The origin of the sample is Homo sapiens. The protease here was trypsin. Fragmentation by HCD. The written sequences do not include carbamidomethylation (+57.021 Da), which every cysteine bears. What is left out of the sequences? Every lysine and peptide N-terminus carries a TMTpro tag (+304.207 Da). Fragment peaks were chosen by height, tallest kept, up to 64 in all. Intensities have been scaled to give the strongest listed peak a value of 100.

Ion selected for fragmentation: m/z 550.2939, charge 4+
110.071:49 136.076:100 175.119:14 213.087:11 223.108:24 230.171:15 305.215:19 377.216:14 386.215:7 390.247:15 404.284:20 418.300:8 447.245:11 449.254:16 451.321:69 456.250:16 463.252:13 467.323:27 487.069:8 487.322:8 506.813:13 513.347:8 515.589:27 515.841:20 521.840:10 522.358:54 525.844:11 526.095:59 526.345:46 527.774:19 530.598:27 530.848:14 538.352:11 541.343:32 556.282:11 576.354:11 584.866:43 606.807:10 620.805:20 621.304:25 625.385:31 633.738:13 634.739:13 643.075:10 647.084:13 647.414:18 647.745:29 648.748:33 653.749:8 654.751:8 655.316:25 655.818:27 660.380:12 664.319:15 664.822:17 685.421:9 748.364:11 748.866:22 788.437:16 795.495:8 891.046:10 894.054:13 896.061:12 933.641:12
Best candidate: FHAQHEGESVSYAK (99%)
PTMs: only the fixed ones | Chemical formula: C86[13C]14H150N22[15N]4O29 | Theoretical neutral mass: 2197.1413 Da | Precursor error: +2.4 ppm | Protein match: Nuclear receptor coactivator 2 (NCOA2, Q15596) | Protein's organism: Homo sapiens | Observed mass: 2197.146 Da
Peak annotations:
110.071 49 Imm-H
136.076 100 Imm-Y
175.119 14 unassigned
213.087 11 unassigned
223.108 24 unassigned
230.171 15 unassigned
305.215 19 cleaved tag
377.216 14 unassigned
386.215 7 unassigned
390.247 15 unassigned
404.284 20 unassigned
418.300 8 unassigned
447.245 11 unassigned
449.254 16 unassigned
451.321 69 y1+
456.250 16 unassigned
463.252 13 b5++
467.323 27 unassigned
487.069 8 unassigned
487.322 8 unassigned
506.813 13 unassigned
513.347 8 unassigned
515.589 27 unassigned
515.841 20 unassigned
521.840 10 unassigned
522.358 54 y2+
525.844 11 unassigned
526.095 59 unassigned
526.345 46 unassigned
527.774 19 b6++
530.598 27 unassigned
530.848 14 unassigned
538.352 11 unassigned
541.343 32 unassigned
556.282 11 b7++
576.354 11 unassigned
584.866 43 unassigned
606.807 10 unassigned
620.805 20 b8++
621.304 25 b8++ isotope
625.385 31 unassigned
633.738 13 unassigned
634.739 13 unassigned
643.075 10 unassigned
647.084 13 unassigned
647.414 18 unassigned
647.745 29 unassigned
648.748 33 unassigned
653.749 8 unassigned
654.751 8 unassigned
655.316 25 b9-H2O++
655.818 27 b9-H2O++ isotope
660.380 12 b3+
664.319 15 b9++
664.822 17 b9++ isotope
685.421 9 y3+
748.364 11 b11-H2O++
748.866 22 b11-NH3++
788.437 16 b4+
795.495 8 unassigned
891.046 10 unassigned
894.054 13 unassigned
896.061 12 unassigned
933.641 12 unassigned